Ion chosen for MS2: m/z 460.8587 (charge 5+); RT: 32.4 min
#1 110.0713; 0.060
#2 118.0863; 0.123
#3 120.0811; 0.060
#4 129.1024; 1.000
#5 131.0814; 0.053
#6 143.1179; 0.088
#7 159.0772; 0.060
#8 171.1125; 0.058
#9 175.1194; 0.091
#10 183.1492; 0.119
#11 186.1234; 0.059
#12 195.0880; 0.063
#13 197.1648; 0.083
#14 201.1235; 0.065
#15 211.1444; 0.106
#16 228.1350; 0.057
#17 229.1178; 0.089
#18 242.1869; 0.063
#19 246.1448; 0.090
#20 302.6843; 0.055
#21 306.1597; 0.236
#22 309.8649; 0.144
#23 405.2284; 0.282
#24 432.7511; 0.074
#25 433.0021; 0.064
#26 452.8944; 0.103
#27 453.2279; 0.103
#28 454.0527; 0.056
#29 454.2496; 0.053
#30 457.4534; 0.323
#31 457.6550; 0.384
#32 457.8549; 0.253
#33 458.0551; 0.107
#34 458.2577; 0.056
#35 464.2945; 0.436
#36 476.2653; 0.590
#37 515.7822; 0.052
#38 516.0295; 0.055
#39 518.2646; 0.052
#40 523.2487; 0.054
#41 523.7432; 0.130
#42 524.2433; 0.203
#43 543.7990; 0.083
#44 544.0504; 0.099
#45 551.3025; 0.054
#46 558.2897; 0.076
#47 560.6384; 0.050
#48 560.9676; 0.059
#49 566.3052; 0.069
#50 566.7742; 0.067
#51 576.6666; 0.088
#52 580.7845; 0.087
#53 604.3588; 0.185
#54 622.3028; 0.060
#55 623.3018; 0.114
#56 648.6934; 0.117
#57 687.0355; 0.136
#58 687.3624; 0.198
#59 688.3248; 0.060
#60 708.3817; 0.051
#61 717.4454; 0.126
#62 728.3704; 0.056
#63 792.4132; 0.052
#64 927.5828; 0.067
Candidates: {"KLDSEDKDKEGKPLLKAVMR": "secure, 99%"}
Modified residues: none
Formula: C99H174N28O32S
Calculated monoisotopic mass: 2299.2570 Da
Bond coverage: 11 of 19
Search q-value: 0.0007
Protein: Elongation factor 2 (EEF2, P13639)
Protein's organism: Homo sapiens
Order taken from the database: K1-L2, S4-E5, D6-G11, P13-L14
Ion assignments: 143.1179 int. AV-CO; 171.1125 int. AV; 175.1194 y1; 183.1492 int. PL-CO; 186.1234 int. GK; 201.1235 int. LD-CO; 211.1444 int. PL; 229.1178 int. LD; 242.1869 b2; 302.6843 y5++; 306.1597 y2; 309.8649 y8+++; 405.2284 y3; 457.4534 parent-NH3^5; 457.6550 parent-NH3^5 M+1; 457.8549 parent-NH3^5 M+2; 458.0551 parent-NH3^5 M+3; 458.2577 y4-H2O; 464.2945 y8++; 476.2653 y4; 566.3052 b15+++; 576.6666 y15+++; 604.3588 y5; 623.3018 b11++; 648.6934 y17+++; 687.0355 y18+++; 717.4454 y6; 792.4132 b14++; 927.5828 y8

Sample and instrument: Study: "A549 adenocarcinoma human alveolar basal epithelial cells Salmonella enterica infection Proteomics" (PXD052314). Species listed for the study: Escherichia coli and Homo sapiens. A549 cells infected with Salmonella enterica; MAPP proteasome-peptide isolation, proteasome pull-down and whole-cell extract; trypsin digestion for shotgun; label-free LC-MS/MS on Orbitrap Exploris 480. The spectra come from peptides that were not subjected to protease digestion. MS instrument: Orbitrap Exploris 480 | fragmentation: HCD.